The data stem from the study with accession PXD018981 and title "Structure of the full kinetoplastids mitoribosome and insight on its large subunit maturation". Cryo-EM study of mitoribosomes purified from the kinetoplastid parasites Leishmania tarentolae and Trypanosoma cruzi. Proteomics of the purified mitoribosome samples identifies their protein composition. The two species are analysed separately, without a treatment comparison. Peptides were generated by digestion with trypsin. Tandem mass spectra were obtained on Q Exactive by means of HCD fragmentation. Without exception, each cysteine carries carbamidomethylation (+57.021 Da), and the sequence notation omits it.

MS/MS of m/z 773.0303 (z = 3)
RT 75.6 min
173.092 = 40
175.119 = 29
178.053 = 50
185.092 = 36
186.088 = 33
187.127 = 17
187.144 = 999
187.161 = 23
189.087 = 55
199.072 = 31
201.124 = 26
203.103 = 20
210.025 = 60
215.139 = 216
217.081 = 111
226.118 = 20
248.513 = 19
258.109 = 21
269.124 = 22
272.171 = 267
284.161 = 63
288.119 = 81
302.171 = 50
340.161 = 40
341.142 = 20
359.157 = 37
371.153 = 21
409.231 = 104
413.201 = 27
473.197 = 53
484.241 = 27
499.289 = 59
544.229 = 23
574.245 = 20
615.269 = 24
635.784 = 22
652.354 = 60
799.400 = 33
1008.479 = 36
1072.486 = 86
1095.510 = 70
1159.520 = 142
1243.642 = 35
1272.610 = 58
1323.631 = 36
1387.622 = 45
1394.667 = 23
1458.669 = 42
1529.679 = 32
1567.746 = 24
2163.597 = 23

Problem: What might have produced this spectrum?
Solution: TLSEANATAADISGSEM(+15.99)SGVHPR, 99%

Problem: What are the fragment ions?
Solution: 187.144: a2; 272.171: y2; 215.139: b2; 1159.520: y11; 217.081: int. SE; 409.231: y3; 1072.486: y10; 288.119: int. SEA; 284.161: b3-H2O; 652.354: y6; 1272.610: y12; 189.087: int. SE-CO; 302.171: b3; 1387.622: y13; 1458.669: y14; 173.092: int. AT; 359.157: int. TAAD; 1323.631: y13-CH4SO; 186.088: int. AN; 199.072: int. SE-H2O; 175.119: y1; 484.241: b5-H2O; 413.201: b4-H2O; 201.124: int. LS; 1394.667: y14-CH4SO; 258.109: int. AAD

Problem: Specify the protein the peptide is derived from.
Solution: Uncharacterized protein (LtaPh_0503500, A0A640K7X8, Leishmania tarentolae), residues 79 to 101.

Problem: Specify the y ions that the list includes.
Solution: y1, y2, y3, y6, y10, y11, y12, y13 and y14.

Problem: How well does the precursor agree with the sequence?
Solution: The expected m/z is 773.0290, making the error +1.7 ppm.